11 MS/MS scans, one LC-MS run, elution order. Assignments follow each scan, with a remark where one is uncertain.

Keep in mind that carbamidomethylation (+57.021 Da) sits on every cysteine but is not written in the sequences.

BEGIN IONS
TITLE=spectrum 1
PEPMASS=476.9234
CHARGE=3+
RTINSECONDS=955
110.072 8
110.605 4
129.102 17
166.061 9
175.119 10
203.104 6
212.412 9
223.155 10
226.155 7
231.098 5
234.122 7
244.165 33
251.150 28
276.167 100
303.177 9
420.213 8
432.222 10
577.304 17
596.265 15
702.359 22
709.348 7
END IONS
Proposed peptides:
- TERPRPLTSDTR (80%)
Fragment annotation: 175.119 y1; 276.167 y2; 231.098 b2; 577.304 b10++; 203.104 a2

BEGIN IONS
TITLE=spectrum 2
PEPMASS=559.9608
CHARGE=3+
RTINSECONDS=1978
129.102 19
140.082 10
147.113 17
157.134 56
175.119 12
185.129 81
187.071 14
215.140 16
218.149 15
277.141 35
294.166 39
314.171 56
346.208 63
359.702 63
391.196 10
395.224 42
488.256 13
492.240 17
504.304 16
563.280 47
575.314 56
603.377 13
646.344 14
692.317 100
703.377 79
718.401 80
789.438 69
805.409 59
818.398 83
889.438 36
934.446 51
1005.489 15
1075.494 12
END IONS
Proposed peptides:
- HRPLVDAADGATQGAAK (99%)
Error: +0.7 ppm
Intensity explained: 59%
Backbone bonds with an ion: 12 of 16
Residues the ladder does not order: H1-R2, P3-L4, T12-Q13, G14-A15
Fragment annotation: 147.113 y1; 218.149 y2; 346.208 y4; 575.314 y6; 646.344 y7; 703.377 y8; 818.398 y9; 889.438 y10; 1075.494 y12; 294.166 b2; 504.304 b4; 603.377 b5; 718.401 b6; 359.702 b6++; 789.438 b7; 395.224 b7++; 488.256 b9++; 129.102 y1-H2O; 277.141 b2-NH3; 187.071 internal-DA

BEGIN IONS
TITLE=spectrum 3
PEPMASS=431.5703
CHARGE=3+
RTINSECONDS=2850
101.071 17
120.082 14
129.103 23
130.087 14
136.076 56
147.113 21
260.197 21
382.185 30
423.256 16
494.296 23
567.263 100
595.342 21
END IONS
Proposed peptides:
- EGGRQGLTAYLK (90%)
Error: +0.5 ppm
Intensity explained: 96%
Backbone bonds with an ion: 5 of 11
Residues the ladder does not order: E1-L7
Fragment annotation: 147.113 y1; 260.197 y2; 423.256 y3; 494.296 y4; 595.342 y5; 129.103 y1-H2O; 130.087 y1-NH3; 382.185 b4-H2O; 567.263 b6-H2O; 101.071 imm. Q; 136.076 imm. Y

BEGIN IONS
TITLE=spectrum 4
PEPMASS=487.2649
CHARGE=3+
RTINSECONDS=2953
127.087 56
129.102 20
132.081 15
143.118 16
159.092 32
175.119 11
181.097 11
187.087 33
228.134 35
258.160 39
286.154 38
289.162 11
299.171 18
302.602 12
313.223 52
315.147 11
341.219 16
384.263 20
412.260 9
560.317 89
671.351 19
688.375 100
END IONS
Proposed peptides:
- AGVTTLELDTVANR (90%)
Error: +3.5 ppm
Intensity explained: 22%
Backbone bonds with an ion: 4 of 13
Residues the ladder does not order: A1-V3, T4-D9, T10-A12
Fragment annotation: 175.119 y1; 289.162 y2; 560.317 y5; 228.134 b3

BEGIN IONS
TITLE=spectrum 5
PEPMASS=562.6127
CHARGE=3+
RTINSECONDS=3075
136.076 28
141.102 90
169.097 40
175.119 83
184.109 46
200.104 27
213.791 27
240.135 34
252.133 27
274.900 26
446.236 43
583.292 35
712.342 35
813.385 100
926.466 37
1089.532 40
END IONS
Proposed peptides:
- AGTPAAQYLTEHGVDR (90%)
Error: -0.4 ppm
Intensity explained: 83%
Backbone bonds with an ion: 7 of 15
Residues the ladder does not order: A1-Q7, G13-D15
Fragment annotation: 175.119 y1; 446.236 y4; 583.292 y5; 712.342 y6; 813.385 y7; 926.466 y8; 1089.532 y9; 141.102 internal-PA-CO; 169.097 internal-PA; 200.104 internal-AQ; 240.135 internal-PAA; 136.076 imm. Y

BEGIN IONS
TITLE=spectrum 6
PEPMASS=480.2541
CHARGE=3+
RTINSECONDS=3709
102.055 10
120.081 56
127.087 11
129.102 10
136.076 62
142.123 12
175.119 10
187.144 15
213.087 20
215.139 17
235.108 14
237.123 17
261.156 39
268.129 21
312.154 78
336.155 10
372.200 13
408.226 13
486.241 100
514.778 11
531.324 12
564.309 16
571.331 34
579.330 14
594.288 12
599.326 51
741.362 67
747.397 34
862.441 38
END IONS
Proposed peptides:
- RSQNLVFGEFGGK (99%)
Error: +2.8 ppm
Intensity explained: 51%
Backbone bonds with an ion: 7 of 12
Residues the ladder does not order: R1-Q3, G8-E9, G11-K13
Fragment annotation: 261.156 y3; 408.226 y4; 594.288 y6; 741.362 y7; 372.200 b3; 486.241 b4; 599.326 b5; 129.102 y1-H2O; 235.108 b4-NH3++; 571.331 a5; 102.055 imm. E; 120.081 imm. F

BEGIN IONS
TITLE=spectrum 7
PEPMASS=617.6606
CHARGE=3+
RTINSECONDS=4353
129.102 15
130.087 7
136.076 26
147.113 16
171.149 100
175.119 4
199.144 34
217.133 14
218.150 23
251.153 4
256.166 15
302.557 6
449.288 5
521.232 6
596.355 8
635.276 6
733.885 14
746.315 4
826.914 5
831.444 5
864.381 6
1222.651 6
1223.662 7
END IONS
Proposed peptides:
- VVGEPFSEERYGIGLAK (90%)
Error: +1.4 ppm
Intensity explained: 79%
Backbone bonds with an ion: 6 of 16
Residues the ladder does not order: P5-F6, S7-L15
Fragment annotation: 147.113 y1; 218.150 y2; 1222.651 y11; 733.885 y13++; 826.914 y15++; 199.144 b2; 256.166 b3; 129.102 y1-H2O; 130.087 y1-NH3; 171.149 a2; 136.076 imm. Y; 1223.662 y11 13C
Probably co-isolated: HLVVFPMYTQNGSSDR/3 at m/z 617.63, with 175.119 y1; 449.288 b4; 521.232 y5; 596.355 b5; 635.276 y6; 864.381 y8

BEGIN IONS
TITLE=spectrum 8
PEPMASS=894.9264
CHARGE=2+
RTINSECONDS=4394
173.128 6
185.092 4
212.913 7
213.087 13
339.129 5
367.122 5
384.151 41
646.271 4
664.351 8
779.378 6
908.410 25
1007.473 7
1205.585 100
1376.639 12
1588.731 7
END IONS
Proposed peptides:
- VTPDGNPTVEDVMSATR (90%)
Error: +1.3 ppm
Intensity explained: 91%
Backbone bonds with an ion: 7 of 16
Residues the ladder does not order: V1-T2, P3-D4, G5-N6, P7-T8, V12-R17
Fragment annotation: 664.351 y6; 779.378 y7; 908.410 y8; 1007.473 y9; 1205.585 y11; 1376.639 y13; 1588.731 y15; 173.128 a2; 185.092 internal-PD-CO; 213.087 internal-PD; 384.151 internal-PDGN

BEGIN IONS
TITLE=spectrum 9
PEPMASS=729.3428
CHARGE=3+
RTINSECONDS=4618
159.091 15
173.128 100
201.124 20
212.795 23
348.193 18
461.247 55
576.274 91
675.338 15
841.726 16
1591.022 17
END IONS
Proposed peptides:
- SLFAWKQQDEDYVDGSAAR (90%)
Error: -0.5 ppm
Intensity explained: 85%
Backbone bonds with an ion: 5 of 18
Residues the ladder does not order: S1-L2, A4-Y12, G15-R19
Fragment annotation: 461.247 y5; 576.274 y6; 675.338 y7; 201.124 b2; 348.193 b3; 173.128 a2; 159.091 imm. W

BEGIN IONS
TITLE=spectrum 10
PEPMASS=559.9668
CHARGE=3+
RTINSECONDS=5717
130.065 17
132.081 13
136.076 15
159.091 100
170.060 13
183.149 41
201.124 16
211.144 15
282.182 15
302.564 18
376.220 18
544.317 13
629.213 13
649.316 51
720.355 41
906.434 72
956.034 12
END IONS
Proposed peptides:
- LSVVYPIWADSATQK (90%)
Error: +0.7 ppm
Intensity explained: 82%
Backbone bonds with an ion: 5 of 14
Residues the ladder does not order: L1-S2, V3-I7, D10-A12, T13-K15
Fragment annotation: 376.220 y3; 649.316 y6; 720.355 y7; 906.434 y8; 201.124 b2; 282.182 b3-H2O; 544.317 b5-H2O; 183.149 internal-PI-CO; 211.144 internal-PI; 136.076 imm. Y; 159.091 imm. W

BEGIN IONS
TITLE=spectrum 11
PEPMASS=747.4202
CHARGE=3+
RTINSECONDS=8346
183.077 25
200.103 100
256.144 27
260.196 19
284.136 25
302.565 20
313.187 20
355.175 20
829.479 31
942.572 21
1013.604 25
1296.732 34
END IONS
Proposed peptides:
- AQLFASGVGLPWALEAQQLLK (90%)
Error: +1.0 ppm
Intensity explained: 80%
Backbone bonds with an ion: 7 of 20
Residues the ladder does not order: A1-Q2, F4-L10, P11-W12, E15-L19, L20-K21
Fragment annotation: 260.196 y2; 829.479 y7; 942.572 y8; 1013.604 y9; 1296.732 y11; 200.103 b2; 313.187 b3; 183.077 b2-NH3; 355.175 internal-PWA

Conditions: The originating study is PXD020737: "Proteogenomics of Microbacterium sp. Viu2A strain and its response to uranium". The sample originates from Microbacterium sp. Shotgun proteomics of the bacterium Microbacterium sp. Viu2A exposed to 10 µM uranyl nitrate versus an unexposed control. Cells were sampled 30 min, 4 h and 24 h after exposure, and proteins were identified against a database derived from the strain's complete genome. Proteins separated briefly by SDS-PAGE, excised as polyacrylamide bands, trypsin-digested; peptides analysed by nanoLC-MS/MS on a Q Exactive HF with a 180-min gradient. Conditions of this sample: strain: Viu2A. Enzyme used for proteolysis: trypsin. Mass spectrometer: Q Exactive HF.